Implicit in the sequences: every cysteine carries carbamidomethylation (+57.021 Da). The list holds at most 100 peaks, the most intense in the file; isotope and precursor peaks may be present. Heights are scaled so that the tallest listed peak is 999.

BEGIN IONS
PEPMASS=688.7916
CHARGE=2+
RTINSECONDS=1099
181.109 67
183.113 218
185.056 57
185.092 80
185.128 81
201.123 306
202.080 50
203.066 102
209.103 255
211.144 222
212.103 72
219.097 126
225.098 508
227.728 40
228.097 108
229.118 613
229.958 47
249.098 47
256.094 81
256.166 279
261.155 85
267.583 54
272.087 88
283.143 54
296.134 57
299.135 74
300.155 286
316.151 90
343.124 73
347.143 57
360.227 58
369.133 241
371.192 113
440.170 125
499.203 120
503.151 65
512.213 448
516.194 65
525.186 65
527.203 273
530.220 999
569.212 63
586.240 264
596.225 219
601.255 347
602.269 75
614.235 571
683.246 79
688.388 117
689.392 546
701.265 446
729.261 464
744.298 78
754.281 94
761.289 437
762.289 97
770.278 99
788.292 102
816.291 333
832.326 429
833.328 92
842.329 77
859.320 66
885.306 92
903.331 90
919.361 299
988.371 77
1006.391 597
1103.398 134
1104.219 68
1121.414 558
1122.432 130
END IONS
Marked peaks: y(2) +AE = 219.10, y(5) +HSS = 530.22, y(6) +A = 601.26, y(7) +C = 761.29, y(8) +A = 832.33, y(9) +S = 919.36, y(10) +S = 1006.39, y(11) +D = 1121.41, b(3) +AAL = 256.17, b(4) +D = 371.19, y(5)-H2O = 512.21, y(10)-H2O = 988.37, y(11)-H2O = 1103.40, internal AHS = 296.13, internal ALD = 300.16, internal LDS = 316.15, internal CAH = 369.13, internal ACAH = 440.17, y(7) M+1 = 762.29, y(8) M+1 = 833.33
Best hit: AALDSSACAHSSAE
Estimated confidence: 0.99
Competing matches: none in contention
Modified residues: only the fixed ones | Molecular formula: C53H85N17O24S | Theoretical neutral mass: 1375.5674 Da | Mass error: +0.9 ppm | Bonds covered: 8 of 13 | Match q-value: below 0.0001 | Protein: Acetyl-CoA carboxylase (LMXM_30_2970, E9B297) | Organism: Leishmania mexicana | Observed mass: 1375.569 Da | Order not shown by the fragments: A1-L3, H10-S12, A13-E14

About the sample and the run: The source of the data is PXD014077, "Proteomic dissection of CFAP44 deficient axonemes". The material is from Leishmania mexicana MHOM/GT/2001/U1103. Sample conditions: strain: MHOM/GT/2001/U1103 Cas9 T7; material: flagellar skeletons (axonemes) of promastigotes; genotype: parental (Cas9 T7); extract: detergent- and salt-insoluble flagellar skeleton fraction. Digestion protease: trypsin. Mass spectrometer Q Exactive, fragmentation HCD.